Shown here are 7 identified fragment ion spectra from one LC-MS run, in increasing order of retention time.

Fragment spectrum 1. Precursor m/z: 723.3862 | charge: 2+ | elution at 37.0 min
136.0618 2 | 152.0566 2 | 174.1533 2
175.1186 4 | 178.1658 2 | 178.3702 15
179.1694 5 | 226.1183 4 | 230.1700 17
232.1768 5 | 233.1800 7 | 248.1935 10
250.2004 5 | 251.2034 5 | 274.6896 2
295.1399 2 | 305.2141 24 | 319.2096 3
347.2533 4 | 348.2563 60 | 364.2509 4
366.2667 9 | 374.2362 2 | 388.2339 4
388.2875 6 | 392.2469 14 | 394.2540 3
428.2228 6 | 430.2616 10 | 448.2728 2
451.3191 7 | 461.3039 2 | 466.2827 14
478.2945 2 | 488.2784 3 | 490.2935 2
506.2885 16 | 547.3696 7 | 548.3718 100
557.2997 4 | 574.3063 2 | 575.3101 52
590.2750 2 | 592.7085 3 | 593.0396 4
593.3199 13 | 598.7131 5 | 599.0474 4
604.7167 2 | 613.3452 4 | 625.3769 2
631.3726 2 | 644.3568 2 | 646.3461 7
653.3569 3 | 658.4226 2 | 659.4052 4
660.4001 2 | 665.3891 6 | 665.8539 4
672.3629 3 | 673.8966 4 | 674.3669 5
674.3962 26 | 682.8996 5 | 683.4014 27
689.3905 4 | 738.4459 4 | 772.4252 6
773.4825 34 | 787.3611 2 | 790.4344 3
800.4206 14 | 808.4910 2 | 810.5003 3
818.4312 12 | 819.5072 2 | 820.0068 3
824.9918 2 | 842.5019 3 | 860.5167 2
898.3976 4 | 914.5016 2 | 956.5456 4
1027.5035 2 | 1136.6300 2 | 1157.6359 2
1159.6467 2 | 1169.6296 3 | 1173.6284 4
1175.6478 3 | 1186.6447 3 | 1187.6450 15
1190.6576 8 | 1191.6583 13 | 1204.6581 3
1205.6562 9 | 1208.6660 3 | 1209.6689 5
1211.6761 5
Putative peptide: [+304.2071]-SNS[+79.9663]PQPK[+304.2071] [0.99]
Ions assigned:
y1 451.3191
y2 548.3718
y4 773.4825
b1 392.2469
b2 506.2885
b5 898.3976
y3-H2O 658.4226
y3-NH3 659.4052
y5-H3PO4 842.5019
y6-H3PO4 956.5456
b2-H2O 488.2784
b3-H3PO4 575.3101
b4-H3PO4 672.3629
b5-H3PO4 800.4206
a1 364.2509
a2 478.2945
p-H3PO4++ 674.3962
whole tag 305.2141

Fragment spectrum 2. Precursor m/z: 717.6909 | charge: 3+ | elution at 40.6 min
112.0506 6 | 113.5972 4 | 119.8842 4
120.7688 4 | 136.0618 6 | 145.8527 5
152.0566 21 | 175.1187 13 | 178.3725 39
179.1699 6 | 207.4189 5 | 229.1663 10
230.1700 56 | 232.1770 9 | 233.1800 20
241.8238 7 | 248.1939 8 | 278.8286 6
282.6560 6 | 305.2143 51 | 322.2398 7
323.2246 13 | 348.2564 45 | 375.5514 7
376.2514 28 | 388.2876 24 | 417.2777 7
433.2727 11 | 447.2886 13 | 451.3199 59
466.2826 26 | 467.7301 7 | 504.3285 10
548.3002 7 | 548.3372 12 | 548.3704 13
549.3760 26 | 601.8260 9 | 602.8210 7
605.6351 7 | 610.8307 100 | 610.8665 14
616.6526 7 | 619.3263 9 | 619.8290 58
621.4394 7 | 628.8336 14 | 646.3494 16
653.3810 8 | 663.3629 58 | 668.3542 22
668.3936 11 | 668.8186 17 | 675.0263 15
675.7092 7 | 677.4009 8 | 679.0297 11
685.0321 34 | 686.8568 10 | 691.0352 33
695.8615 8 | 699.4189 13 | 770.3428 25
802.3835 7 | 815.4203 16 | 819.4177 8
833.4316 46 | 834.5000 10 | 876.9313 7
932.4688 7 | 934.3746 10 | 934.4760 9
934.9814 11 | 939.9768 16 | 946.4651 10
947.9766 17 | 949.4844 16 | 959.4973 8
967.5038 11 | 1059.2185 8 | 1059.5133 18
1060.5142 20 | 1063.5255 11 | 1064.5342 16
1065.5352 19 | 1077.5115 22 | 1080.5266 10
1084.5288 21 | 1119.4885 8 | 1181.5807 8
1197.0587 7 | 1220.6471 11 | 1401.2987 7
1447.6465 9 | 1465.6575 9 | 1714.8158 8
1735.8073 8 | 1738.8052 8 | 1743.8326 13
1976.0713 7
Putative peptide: [+304.2071]-AATDST[+79.9663]PRGEQSDK[+304.2071] [0.95]
Ions assigned:
y1 451.3199
y3 653.3810
y6 967.5038
y8 1220.6471
y8++ 610.8307
b1 376.2514
b2 447.2886
b3 548.3372
b4 663.3629
y6-H2O 949.4844
y8-H2O++ 601.8260
y10-H3PO4++ 695.8615
b6-H3PO4 833.4316
a1 348.2564
p-H3PO4+++ 685.0321
whole tag 305.2143

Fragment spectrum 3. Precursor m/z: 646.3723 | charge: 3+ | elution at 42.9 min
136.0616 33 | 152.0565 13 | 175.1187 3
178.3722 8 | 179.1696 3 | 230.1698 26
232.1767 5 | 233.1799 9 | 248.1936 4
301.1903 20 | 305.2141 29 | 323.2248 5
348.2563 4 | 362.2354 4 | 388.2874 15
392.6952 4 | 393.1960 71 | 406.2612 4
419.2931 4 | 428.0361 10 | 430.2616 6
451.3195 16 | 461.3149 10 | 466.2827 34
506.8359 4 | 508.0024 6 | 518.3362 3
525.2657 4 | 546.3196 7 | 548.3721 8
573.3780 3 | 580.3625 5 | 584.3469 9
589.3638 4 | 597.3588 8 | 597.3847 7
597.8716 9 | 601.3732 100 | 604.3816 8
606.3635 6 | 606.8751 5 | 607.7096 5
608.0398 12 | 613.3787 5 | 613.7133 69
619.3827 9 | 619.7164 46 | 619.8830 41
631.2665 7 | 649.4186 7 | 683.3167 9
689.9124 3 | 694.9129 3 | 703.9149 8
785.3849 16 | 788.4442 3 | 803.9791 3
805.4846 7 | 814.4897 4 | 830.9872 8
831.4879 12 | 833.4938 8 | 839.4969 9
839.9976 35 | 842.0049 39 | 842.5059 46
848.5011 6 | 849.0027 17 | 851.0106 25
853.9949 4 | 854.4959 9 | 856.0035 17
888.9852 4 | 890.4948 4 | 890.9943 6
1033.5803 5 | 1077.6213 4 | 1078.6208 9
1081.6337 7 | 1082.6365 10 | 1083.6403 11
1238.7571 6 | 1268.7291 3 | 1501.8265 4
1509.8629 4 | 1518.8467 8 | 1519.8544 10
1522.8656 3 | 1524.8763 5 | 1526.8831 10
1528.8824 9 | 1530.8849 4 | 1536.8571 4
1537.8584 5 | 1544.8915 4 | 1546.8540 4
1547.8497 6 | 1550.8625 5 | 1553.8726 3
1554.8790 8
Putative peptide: [+304.2071]-RGT[+79.9663]PEK[+304.2071]EK[+304.2071] [0.99]
Ions assigned:
y1 451.3195
y2 580.3625
y3++ 506.8359
y5 1238.7571
y5++ 619.8830
b1 461.3149
b2 518.3362
y7-H3PO4++ 689.9124
b3-H3PO4 601.3732
b3-H3PO4++ 301.1903
b7-H3PO4++ 694.9129
p-H3PO4+++ 613.7133
PEK[+304.2071]E internal 788.4442
whole tag 305.2141

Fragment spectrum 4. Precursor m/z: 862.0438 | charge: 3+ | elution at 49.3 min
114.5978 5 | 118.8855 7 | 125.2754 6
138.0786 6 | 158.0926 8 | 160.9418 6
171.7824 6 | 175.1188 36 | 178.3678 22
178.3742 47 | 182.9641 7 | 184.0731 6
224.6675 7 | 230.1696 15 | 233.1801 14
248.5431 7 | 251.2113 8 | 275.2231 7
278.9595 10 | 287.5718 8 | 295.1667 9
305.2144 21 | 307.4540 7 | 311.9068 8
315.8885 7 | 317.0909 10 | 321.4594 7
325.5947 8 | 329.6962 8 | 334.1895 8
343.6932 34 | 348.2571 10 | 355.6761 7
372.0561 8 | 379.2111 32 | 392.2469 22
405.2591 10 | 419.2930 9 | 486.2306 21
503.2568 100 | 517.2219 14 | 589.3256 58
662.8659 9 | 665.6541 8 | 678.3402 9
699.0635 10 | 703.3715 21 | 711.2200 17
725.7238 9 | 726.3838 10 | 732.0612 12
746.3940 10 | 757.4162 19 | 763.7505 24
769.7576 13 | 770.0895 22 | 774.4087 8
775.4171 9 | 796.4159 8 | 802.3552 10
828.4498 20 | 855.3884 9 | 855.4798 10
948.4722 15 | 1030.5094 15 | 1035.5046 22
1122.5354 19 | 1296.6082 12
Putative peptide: [+304.2071]-SQS[+79.9663]PAASDC[+57.0215]SSSSSSASLPSSGR [0.95]
Ions assigned:
y1 175.1188
y5 503.2568
y7 703.3715
y8 774.4087
y10 948.4722
y11 1035.5046
y12 1122.5354
y14 1296.6082
b1 392.2469
b5 855.3884
y1-NH3 158.0926
y5-NH3 486.2306
b3-H3PO4 589.3256
b5-H3PO4 757.4162
b6-H3PO4 828.4498
b8-H3PO4 1030.5094
whole tag 305.2144

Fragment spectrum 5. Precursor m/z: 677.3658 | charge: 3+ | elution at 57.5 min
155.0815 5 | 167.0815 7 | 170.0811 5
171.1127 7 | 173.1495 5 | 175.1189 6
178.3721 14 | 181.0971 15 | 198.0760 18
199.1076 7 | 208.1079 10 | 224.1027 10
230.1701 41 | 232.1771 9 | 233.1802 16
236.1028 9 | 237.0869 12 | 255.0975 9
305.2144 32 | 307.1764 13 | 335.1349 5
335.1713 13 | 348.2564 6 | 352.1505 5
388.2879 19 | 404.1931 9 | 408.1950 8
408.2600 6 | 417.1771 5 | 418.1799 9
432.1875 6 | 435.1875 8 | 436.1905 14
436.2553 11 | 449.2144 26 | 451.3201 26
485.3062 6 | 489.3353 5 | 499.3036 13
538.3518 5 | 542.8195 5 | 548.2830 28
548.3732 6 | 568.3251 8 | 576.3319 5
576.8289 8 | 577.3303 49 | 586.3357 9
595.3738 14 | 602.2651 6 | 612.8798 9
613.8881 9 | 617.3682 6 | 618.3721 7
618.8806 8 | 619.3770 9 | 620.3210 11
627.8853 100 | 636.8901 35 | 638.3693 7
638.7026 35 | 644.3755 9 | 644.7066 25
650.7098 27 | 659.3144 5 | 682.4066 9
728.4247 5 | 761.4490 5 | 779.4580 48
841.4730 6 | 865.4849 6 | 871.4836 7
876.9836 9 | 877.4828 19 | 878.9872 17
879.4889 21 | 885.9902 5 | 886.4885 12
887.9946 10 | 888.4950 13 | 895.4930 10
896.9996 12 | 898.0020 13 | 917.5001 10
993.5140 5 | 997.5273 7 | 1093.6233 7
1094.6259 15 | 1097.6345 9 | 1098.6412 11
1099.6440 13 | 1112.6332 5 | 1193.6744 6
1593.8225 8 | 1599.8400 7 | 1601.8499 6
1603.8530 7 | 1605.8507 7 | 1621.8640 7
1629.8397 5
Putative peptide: [+304.2071]-MK[+304.2071]ESS[+79.9663]PSGSK[+304.2071] [0.98]
Ions assigned:
y1 451.3201
y2 538.3518
y3 595.3738
y4 682.4066
y5 779.4580
b1 436.2553
b3++ 499.3036
b4++ 542.8195
y5-H2O 761.4490
b5-H3PO4++ 577.3303
a1 408.2600
p-H3PO4+++ 644.7066
whole tag 305.2144

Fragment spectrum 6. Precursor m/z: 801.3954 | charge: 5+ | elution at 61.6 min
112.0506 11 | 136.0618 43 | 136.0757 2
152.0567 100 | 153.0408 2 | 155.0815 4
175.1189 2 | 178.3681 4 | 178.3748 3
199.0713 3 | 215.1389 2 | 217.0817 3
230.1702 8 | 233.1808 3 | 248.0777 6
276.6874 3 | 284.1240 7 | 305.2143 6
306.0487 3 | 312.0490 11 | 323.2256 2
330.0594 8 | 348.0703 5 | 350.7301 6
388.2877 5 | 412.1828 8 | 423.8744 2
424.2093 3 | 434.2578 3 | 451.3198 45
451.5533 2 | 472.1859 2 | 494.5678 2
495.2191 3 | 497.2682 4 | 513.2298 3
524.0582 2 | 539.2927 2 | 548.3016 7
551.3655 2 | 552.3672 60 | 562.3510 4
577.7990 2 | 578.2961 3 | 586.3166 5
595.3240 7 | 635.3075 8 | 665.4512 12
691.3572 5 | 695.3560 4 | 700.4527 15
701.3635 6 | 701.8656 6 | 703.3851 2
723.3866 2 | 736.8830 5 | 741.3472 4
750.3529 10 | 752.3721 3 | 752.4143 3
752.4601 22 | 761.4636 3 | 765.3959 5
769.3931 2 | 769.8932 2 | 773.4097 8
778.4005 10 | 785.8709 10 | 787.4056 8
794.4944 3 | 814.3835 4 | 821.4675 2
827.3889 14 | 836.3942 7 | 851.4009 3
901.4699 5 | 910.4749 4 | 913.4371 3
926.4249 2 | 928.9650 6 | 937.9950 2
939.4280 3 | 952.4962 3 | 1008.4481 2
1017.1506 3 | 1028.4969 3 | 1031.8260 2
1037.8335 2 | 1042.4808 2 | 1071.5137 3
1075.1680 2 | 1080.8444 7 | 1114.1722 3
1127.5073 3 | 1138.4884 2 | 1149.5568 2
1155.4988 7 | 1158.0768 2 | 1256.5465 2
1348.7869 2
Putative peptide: [+304.2071]-RRT[+79.9663]PMQDTEATPGEQTPDRPQSGSGGSELTK[+304.2071] [0.99]
Ions assigned:
y1 451.3198
y2 552.3672
y2++ 276.6874
y3 665.4512
y4 794.4944
y15++ 910.4749
b6++ 577.7990
b7++ 635.3075
b7+++ 423.8744
b9++ 750.3529
b10++ 785.8709
b11++ 836.3942
b13++ 913.4371
b19+++ 851.4009
y15-H2O++ 901.4699
y20-NH3++ 1158.0768
b3-H3PO4 700.4527
b3-H3PO4++ 350.7301
b7-H3PO4++ 586.3166
b9-H3PO4++ 701.3635
b9-H2O++ 741.3472
b10-H3PO4++ 736.8830
b11-H3PO4++ 787.4056
b11-H2O++ 827.3889
b14-H3PO4++ 928.9650
b18-H3PO4++ 1149.5568
PGE internal 284.1240
PGEQ internal 412.1828
PMQD internal 472.1859
PGEQT internal 513.2298
whole tag 305.2143
b7+++ isotope 424.2093
b9-H3PO4++ isotope 701.8656

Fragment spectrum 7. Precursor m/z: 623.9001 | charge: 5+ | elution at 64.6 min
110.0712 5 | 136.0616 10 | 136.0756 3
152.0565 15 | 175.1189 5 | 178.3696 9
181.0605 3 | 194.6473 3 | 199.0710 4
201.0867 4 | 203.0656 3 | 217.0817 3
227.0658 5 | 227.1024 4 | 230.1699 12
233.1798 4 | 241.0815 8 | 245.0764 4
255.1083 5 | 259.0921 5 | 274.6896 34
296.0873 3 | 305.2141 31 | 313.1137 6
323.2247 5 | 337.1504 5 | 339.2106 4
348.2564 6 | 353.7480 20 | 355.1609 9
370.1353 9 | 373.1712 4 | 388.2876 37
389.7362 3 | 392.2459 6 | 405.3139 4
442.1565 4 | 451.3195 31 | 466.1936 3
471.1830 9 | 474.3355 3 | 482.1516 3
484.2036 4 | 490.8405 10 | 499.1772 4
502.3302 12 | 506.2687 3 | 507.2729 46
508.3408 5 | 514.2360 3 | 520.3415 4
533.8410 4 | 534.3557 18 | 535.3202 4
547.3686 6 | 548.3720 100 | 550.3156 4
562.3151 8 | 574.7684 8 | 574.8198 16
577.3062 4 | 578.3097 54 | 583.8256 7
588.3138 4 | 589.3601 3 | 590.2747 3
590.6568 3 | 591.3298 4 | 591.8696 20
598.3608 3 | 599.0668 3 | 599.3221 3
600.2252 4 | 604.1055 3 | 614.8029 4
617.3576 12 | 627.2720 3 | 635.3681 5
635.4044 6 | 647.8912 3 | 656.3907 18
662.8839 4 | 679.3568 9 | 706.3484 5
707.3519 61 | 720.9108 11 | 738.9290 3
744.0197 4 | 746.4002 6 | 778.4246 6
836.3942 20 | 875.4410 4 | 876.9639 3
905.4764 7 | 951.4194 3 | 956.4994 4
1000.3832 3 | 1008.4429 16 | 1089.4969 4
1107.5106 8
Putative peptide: [+304.2071]-SDAEEDGVTGS[+79.9663]QDEEDSK[+304.2071]PK[+304.2071] [0.98]
Ions assigned:
y1 451.3195
y2 548.3720
y2++ 274.6896
y3++ 490.8405
y4++ 534.3557
y5++ 591.8696
y6++ 656.3907
y7++ 720.9108
y8++ 778.4246
b1 392.2459
b2 507.2729
b3 578.3097
b4 707.3519
b5 836.3942
b6 951.4194
b7 1008.4429
b8 1107.5106
y10-H3PO4++ 876.9639
y11-H3PO4++ 905.4764
b8-H2O 1089.4969
a3 550.3156
a4 679.3568
AE internal 201.0867
DS internal 203.0656
ED-CO internal 217.0817
ED-H2O internal 227.0658
EE-H2O internal 241.0815
ED internal 245.0764
EE internal 259.0921
DGVT internal 373.1712
SK[+304.2071]-H2O internal 502.3302
SK[+304.2071] internal 520.3415
DSK[+304.2071]-H2O internal 617.3576
DSK[+304.2071] internal 635.3681
whole tag 305.2141

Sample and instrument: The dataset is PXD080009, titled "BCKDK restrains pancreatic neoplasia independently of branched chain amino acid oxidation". Sample origin: Mus musculus. Mouse pancreas tissue from a KRAS G12D PanIN model was analysed to study the role of BCKDK and BCKDH complex loss in pancreatic neoplasia. Phosphopeptides were enriched and quantified with TMT 16-plex labelling. Recorded for this sample: material: pancreas tissue; extract: phosphopeptide enrichment (Fe-NTA). Digestion was done with trypsin. Peptides were fragmented with HCD and the spectra were recorded on Orbitrap Fusion Lumos.